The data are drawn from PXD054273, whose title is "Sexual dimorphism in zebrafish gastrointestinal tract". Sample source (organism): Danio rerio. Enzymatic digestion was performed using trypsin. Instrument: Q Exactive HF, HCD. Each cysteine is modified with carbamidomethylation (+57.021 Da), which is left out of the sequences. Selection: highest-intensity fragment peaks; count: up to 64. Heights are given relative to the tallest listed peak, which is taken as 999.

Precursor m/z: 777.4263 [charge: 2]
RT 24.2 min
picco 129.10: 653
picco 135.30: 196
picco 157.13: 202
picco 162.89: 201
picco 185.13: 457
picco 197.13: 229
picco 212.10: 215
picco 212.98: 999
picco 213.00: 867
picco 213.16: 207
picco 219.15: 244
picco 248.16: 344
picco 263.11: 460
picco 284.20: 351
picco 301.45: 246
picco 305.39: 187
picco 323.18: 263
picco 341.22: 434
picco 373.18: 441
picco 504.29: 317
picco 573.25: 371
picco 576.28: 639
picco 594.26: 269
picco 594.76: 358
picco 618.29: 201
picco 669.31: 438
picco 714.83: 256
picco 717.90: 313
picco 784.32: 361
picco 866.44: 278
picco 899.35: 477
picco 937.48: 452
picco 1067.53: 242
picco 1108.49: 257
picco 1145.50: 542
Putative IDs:
1. VIQYLAHVASSHKT - very strong, 99%
Modified residues: none
Formula: C70H112N20O20
Theoretical neutral mass: 1552.8362 Da
Error: +1.2 ppm
From protein: Myosin-9 isoform X1 (myh9b, A0AC58J082)
Position in protein: 185-198
Species: Danio rerio
Order not shown by the fragments: V1-I2, H7-H12
Labelled peaks:
- b2, 213.16
- y2, 248.16
- b3, 341.22
- b4, 504.29
- b13^2+, 717.90
- y8, 866.44
- y9, 937.48